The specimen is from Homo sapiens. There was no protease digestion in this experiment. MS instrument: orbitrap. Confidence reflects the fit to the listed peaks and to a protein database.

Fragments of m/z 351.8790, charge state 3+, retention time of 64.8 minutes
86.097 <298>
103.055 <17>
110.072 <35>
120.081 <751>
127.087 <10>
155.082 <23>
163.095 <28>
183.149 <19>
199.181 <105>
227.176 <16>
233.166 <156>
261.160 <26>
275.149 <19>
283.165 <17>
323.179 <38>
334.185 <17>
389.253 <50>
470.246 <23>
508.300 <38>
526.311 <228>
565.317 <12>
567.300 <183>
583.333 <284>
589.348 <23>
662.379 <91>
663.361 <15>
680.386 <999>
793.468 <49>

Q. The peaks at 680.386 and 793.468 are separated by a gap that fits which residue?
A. Gap: 113.082 | Match: leucine or isoleucine (L/I) | Residue mass: 113.084

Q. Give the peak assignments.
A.
389.253  y3 +TRL
526.311  y4 +H
583.333  y5 +G
680.386  y6 +P
793.468  y7 +L
261.160  b2 +FL
508.300  y4-H2O
565.317  y5-H2O
283.165  y5-H2O++
662.379  y6-H2O
663.361  y6-NH3
233.166  a2
127.087  int PG-CO
155.082  int PG
199.181  int LL-CO
227.176  int LL
86.097  imm L/I
110.072  imm H
120.081  imm F

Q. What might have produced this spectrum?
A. FLLPGHTRL [almost certain, 99%]